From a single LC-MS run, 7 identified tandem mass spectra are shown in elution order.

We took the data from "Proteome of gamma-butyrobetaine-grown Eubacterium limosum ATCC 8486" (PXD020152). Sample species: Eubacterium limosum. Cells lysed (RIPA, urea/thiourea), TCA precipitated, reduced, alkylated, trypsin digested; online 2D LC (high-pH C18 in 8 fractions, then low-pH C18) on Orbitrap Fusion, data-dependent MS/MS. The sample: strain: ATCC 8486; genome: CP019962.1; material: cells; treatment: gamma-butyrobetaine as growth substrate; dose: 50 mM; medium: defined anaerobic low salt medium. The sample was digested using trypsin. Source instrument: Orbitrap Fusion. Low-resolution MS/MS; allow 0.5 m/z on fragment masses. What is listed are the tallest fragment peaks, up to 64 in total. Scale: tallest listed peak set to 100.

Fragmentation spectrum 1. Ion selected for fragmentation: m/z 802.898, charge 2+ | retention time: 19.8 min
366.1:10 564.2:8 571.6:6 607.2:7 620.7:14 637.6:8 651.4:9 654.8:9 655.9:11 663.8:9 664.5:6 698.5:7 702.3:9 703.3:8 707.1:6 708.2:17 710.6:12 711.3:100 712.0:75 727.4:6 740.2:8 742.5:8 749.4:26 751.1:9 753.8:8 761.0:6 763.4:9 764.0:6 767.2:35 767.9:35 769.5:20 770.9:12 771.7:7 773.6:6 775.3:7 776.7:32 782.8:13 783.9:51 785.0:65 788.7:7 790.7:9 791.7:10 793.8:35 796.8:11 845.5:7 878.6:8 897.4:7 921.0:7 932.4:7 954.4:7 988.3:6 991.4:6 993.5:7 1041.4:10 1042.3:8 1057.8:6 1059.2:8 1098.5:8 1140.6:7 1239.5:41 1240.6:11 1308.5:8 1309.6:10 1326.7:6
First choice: FIEDTYQGSVVSIF [high, 99%]
Fragment assignments:
366.1 10 y3
564.2 8 y5
571.6 6 n/a
607.2 7 n/a
620.7 14 n/a
637.6 8 n/a
651.4 9 y6
654.8 9 n/a
655.9 11 n/a
663.8 9 n/a
664.5 6 n/a
698.5 7 n/a
702.3 9 n/a
703.3 8 n/a
707.1 6 n/a
708.2 17 y7
710.6 12 n/a
711.3 100 n/a
712.0 75 n/a
727.4 6 n/a
740.2 8 n/a
742.5 8 n/a
749.4 26 n/a
751.1 9 n/a
753.8 8 n/a
761.0 6 n/a
763.4 9 n/a
764.0 6 n/a
767.2 35 n/a
767.9 35 n/a
769.5 20 b6
770.9 12 n/a
771.7 7 n/a
773.6 6 n/a
775.3 7 n/a
776.7 32 n/a
782.8 13 n/a
783.9 51 n/a
785.0 65 n/a
788.7 7 n/a
790.7 9 n/a
791.7 10 n/a
793.8 35 prec-18^2
796.8 11 n/a
845.5 7 n/a
878.6 8 n/a
897.4 7 b7
921.0 7 n/a
932.4 7 n/a
954.4 7 b8
988.3 6 n/a
991.4 6 n/a
993.5 7 n/a
1041.4 10 b9
1042.3 8 b9 iso1
1057.8 6 n/a
1059.2 8 n/a
1098.5 8 n/a
1140.6 7 b10
1239.5 41 b11
1240.6 11 b11 iso1
1308.5 8 b12-18
1309.6 10 n/a
1326.7 6 n/a

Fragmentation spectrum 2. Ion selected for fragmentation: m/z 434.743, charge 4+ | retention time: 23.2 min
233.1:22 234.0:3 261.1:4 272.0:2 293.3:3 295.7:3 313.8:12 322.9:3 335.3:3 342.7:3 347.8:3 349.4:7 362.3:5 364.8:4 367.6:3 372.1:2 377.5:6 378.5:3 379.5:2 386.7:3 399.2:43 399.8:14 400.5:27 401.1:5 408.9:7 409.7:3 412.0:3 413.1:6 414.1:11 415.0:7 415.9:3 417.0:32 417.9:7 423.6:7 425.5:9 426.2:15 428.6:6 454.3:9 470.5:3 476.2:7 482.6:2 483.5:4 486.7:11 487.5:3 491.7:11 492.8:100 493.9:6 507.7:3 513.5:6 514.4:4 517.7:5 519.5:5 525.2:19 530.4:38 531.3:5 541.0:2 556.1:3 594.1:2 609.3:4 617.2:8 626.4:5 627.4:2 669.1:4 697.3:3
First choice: FIDKLHDAVAPEKPR [high, 99%]
Fragment assignments:
233.1 22 a2
234.0 3 n/a
261.1 4 b2
272.0 2 y2
293.3 3 n/a
295.7 3 n/a
313.8 12 y5^2
322.9 3 n/a
335.3 3 n/a
342.7 3 n/a
347.8 3 n/a
349.4 7 n/a
362.3 5 n/a
364.8 4 n/a
367.6 3 n/a
372.1 2 n/a
377.5 6 n/a
378.5 3 n/a
379.5 2 n/a
386.7 3 n/a
399.2 43 y7^2
399.8 14 n/a
400.5 27 n/a
401.1 5 n/a
408.9 7 n/a
409.7 3 n/a
412.0 3 n/a
413.1 6 n/a
414.1 11 n/a
415.0 7 n/a
415.9 3 n/a
417.0 32 n/a
417.9 7 n/a
423.6 7 n/a
425.5 9 n/a
426.2 15 b7-18^2
428.6 6 n/a
454.3 9 y12^3
470.5 3 n/a
476.2 7 n/a
482.6 2 n/a
483.5 4 n/a
486.7 11 n/a
487.5 3 n/a
491.7 11 y9^2
492.8 100 y13^3
493.9 6 n/a
507.7 3 n/a
513.5 6 n/a
514.4 4 n/a
517.7 5 n/a
519.5 5 n/a
525.2 19 n/a
530.4 38 y14^3
531.3 5 n/a
541.0 2 n/a
556.1 3 n/a
594.1 2 n/a
609.3 4 n/a
617.2 8 b5
626.4 5 n/a
627.4 2 n/a
669.1 4 n/a
697.3 3 y6

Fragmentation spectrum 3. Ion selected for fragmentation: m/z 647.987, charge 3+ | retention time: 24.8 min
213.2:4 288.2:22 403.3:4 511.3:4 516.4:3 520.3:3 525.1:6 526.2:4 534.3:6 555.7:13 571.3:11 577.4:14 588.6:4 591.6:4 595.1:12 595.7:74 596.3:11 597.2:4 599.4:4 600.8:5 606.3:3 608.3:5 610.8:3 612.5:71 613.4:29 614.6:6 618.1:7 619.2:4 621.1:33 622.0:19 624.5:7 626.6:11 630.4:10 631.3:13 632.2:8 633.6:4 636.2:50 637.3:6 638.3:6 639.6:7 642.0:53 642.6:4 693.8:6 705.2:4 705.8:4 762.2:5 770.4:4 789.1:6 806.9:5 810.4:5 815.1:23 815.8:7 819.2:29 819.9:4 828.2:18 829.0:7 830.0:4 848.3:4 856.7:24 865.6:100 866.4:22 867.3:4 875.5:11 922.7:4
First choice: VLTNQGGHMESGTNIDIR [high, 99%]
Fragment assignments:
213.2 4 b2
288.2 22 y2
403.3 4 y3
511.3 4 n/a
516.4 3 y4
520.3 3 n/a
525.1 6 n/a
526.2 4 n/a
534.3 6 b10^2
555.7 13 n/a
571.3 11 n/a
577.4 14 n/a
588.6 4 n/a
591.6 4 n/a
595.1 12 n/a
595.7 74 n/a
596.3 11 b6-17
597.2 4 b6-17 iso1
599.4 4 n/a
600.8 5 n/a
606.3 3 n/a
608.3 5 n/a
610.8 3 n/a
612.5 71 n/a
613.4 29 n/a
614.6 6 n/a
618.1 7 n/a
619.2 4 n/a
621.1 33 n/a
622.0 19 n/a
624.5 7 n/a
626.6 11 n/a
630.4 10 y5
631.3 13 n/a
632.2 8 n/a
633.6 4 n/a
636.2 50 n/a
637.3 6 n/a
638.3 6 n/a
639.6 7 n/a
642.0 53 prec-18^3
642.6 4 n/a
693.8 6 n/a
705.2 4 n/a
705.8 4 n/a
762.2 5 n/a
770.4 4 n/a
789.1 6 n/a
806.9 5 n/a
810.4 5 n/a
815.1 23 y15^2
815.8 7 n/a
819.2 29 b16-18^2
819.9 4 n/a
828.2 18 b16^2
829.0 7 n/a
830.0 4 n/a
848.3 4 n/a
856.7 24 n/a
865.6 100 y16^2
866.4 22 n/a
867.3 4 n/a
875.5 11 y8
922.7 4 n/a

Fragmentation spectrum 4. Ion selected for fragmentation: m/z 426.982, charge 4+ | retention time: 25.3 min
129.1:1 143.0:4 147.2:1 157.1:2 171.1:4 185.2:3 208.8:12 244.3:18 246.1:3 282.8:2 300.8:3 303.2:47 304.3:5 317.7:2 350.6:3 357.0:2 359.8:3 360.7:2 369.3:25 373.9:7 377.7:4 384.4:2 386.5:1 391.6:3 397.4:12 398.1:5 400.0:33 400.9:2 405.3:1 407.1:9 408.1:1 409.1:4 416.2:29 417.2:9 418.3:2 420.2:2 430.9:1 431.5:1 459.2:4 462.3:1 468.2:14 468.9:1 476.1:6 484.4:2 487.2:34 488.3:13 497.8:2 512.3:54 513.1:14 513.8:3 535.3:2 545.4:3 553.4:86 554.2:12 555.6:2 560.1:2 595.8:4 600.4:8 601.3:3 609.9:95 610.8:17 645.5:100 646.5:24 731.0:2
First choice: AVAFHGHAC(cam)PGLAIGVK [high, 99%]
Fragment assignments:
129.1 1 n/a
143.0 4 n/a
147.2 1 n/a
157.1 2 n/a
171.1 4 b2
185.2 3 n/a
208.8 12 y4^2
244.3 18 y5^2
246.1 3 y2
282.8 2 n/a
300.8 3 n/a
303.2 47 y3
304.3 5 n/a
317.7 2 n/a
350.6 3 n/a
357.0 2 n/a
359.8 3 n/a
360.7 2 n/a
369.3 25 n/a
373.9 7 n/a
377.7 4 y8^2
384.4 2 n/a
386.5 1 n/a
391.6 3 n/a
397.4 12 n/a
398.1 5 n/a
400.0 33 n/a
400.9 2 n/a
405.3 1 n/a
407.1 9 b12^3
408.1 1 n/a
409.1 4 n/a
416.2 29 y4
417.2 9 y4 iso1
418.3 2 n/a
420.2 2 n/a
430.9 1 n/a
431.5 1 n/a
459.2 4 n/a
462.3 1 n/a
468.2 14 n/a
468.9 1 n/a
476.1 6 b9^2
484.4 2 n/a
487.2 34 y5
488.3 13 y5 iso1
497.8 2 n/a
512.3 54 y15^3
513.1 14 n/a
513.8 3 n/a
535.3 2 n/a
545.4 3 n/a
553.4 86 b11^2
554.2 12 n/a
555.6 2 n/a
560.1 2 n/a
595.8 4 n/a
600.4 8 y6
601.3 3 y6 iso1
609.9 95 b12^2
610.8 17 n/a
645.5 100 b13^2
646.5 24 n/a
731.0 2 n/a

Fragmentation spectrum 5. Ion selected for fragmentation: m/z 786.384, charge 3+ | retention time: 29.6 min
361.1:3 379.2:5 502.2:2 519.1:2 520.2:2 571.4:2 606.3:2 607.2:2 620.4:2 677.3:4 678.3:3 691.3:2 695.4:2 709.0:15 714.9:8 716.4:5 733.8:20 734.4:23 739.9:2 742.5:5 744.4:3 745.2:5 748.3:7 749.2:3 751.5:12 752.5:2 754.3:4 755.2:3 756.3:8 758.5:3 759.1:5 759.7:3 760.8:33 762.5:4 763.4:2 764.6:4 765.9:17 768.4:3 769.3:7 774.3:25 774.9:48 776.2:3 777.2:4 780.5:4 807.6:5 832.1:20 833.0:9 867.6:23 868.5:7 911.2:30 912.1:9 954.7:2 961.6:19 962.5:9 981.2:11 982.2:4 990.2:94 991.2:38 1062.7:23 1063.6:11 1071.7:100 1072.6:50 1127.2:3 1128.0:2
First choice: NTYGTSAVPLMFTGDKAPETEK [fairly high, 90%]
Fragment assignments:
361.1 3 b3-18
379.2 5 b3
502.2 2 n/a
519.1 2 n/a
520.2 2 n/a
571.4 2 n/a
606.3 2 b6-18
607.2 2 n/a
620.4 2 n/a
677.3 4 n/a
678.3 3 n/a
691.3 2 n/a
695.4 2 b7
709.0 15 n/a
714.9 8 y20^3
716.4 5 n/a
733.8 20 y13^2
734.4 23 n/a
739.9 2 n/a
742.5 5 n/a
744.4 3 n/a
745.2 5 n/a
748.3 7 n/a
749.2 3 n/a
751.5 12 n/a
752.5 2 n/a
754.3 4 n/a
755.2 3 n/a
756.3 8 n/a
758.5 3 n/a
759.1 5 n/a
759.7 3 n/a
760.8 33 n/a
762.5 4 n/a
763.4 2 n/a
764.6 4 n/a
765.9 17 n/a
768.4 3 n/a
769.3 7 n/a
774.3 25 n/a
774.9 48 n/a
776.2 3 n/a
777.2 4 n/a
780.5 4 n/a
807.6 5 n/a
832.1 20 y15^2
833.0 9 n/a
867.6 23 y16^2
868.5 7 n/a
911.2 30 y17^2
912.1 9 n/a
954.7 2 n/a
961.6 19 y18^2
962.5 9 n/a
981.2 11 y19-18^2
982.2 4 n/a
990.2 94 y19^2
991.2 38 n/a
1062.7 23 y20-18^2
1063.6 11 n/a
1071.7 100 y20^2
1072.6 50 n/a
1127.2 3 n/a
1128.0 2 n/a

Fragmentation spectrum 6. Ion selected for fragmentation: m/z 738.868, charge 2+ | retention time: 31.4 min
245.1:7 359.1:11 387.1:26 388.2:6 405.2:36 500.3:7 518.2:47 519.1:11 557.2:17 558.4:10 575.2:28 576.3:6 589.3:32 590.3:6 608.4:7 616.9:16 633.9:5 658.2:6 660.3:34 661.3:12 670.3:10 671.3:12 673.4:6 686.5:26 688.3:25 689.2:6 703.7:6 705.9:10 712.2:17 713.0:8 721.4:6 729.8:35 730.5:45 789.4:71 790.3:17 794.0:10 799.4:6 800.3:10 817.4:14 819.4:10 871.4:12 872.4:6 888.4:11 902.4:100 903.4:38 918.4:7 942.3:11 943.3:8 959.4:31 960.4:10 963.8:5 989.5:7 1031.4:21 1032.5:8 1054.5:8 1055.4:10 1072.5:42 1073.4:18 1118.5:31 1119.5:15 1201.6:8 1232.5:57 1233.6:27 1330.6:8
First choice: MLNSEIEAAIEEK [high, 99%]
Fragment assignments:
245.1 7 b2
359.1 11 b3
387.1 26 y3-18
388.2 6 n/a
405.2 36 y3
500.3 7 y4-18
518.2 47 y4
519.1 11 y4 iso1
557.2 17 b5-18
558.4 10 n/a
575.2 28 b5
576.3 6 b5 iso1
589.3 32 y5
590.3 6 y5 iso1
608.4 7 n/a
616.9 16 y11^2
633.9 5 n/a
658.2 6 n/a
660.3 34 y6
661.3 12 y6 iso1
670.3 10 b6-18
671.3 12 b6-17
673.4 6 y12^2
686.5 26 n/a
688.3 25 b6
689.2 6 b6 iso1
703.7 6 n/a
705.9 10 n/a
712.2 17 n/a
713.0 8 n/a
721.4 6 n/a
729.8 35 prec-18^2
730.5 45 n/a
789.4 71 y7
790.3 17 y7 iso1
794.0 10 n/a
799.4 6 b7-18
800.3 10 b7-17
817.4 14 b7
819.4 10 n/a
871.4 12 b8-17
872.4 6 b8-17 iso1
888.4 11 b8
902.4 100 y8
903.4 38 y8 iso1
918.4 7 n/a
942.3 11 b9-17
943.3 8 b9-17 iso1
959.4 31 b9
960.4 10 b9 iso1
963.8 5 n/a
989.5 7 n/a
1031.4 21 y9
1032.5 8 y9 iso1
1054.5 8 b10-18
1055.4 10 b10-17
1072.5 42 b10
1073.4 18 b10 iso1
1118.5 31 y10
1119.5 15 y10 iso1
1201.6 8 b11
1232.5 57 y11
1233.6 27 y11 iso1
1330.6 8 b12

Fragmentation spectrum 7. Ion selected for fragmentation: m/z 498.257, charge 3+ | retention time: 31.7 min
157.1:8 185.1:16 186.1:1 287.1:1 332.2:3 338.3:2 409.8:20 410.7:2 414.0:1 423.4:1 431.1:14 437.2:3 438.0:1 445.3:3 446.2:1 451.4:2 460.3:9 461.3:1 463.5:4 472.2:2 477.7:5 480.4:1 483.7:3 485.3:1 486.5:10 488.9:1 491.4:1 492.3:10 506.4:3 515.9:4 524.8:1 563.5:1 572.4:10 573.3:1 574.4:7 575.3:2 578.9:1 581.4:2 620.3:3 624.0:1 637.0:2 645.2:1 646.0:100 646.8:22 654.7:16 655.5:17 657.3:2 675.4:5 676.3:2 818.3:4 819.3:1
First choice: AIFIETPTNPMMK [high, 99%]
Fragment assignments:
157.1 8 a2
185.1 16 b2
186.1 1 n/a
287.1 1 n/a
332.2 3 b3
338.3 2 b6^2
409.8 20 y7^2
410.7 2 n/a
414.0 1 n/a
423.4 1 n/a
431.1 14 n/a
437.2 3 b8^2
438.0 1 n/a
445.3 3 b4
446.2 1 b4 iso1
451.4 2 n/a
460.3 9 y8^2
461.3 1 n/a
463.5 4 n/a
472.2 2 n/a
477.7 5 n/a
480.4 1 n/a
483.7 3 n/a
485.3 1 n/a
486.5 10 n/a
488.9 1 n/a
491.4 1 n/a
492.3 10 prec-18^3
506.4 3 y4
515.9 4 y9-18^2
524.8 1 n/a
563.5 1 n/a
572.4 10 y10-18^2
573.3 1 n/a
574.4 7 b5
575.3 2 b5 iso1
578.9 1 n/a
581.4 2 n/a
620.3 3 y5
624.0 1 n/a
637.0 2 n/a
645.2 1 n/a
646.0 100 y11-18^2
646.8 22 n/a
654.7 16 y11^2
655.5 17 n/a
657.3 2 n/a
675.4 5 b6
676.3 2 b6 iso1
818.3 4 y7
819.3 1 y7 iso1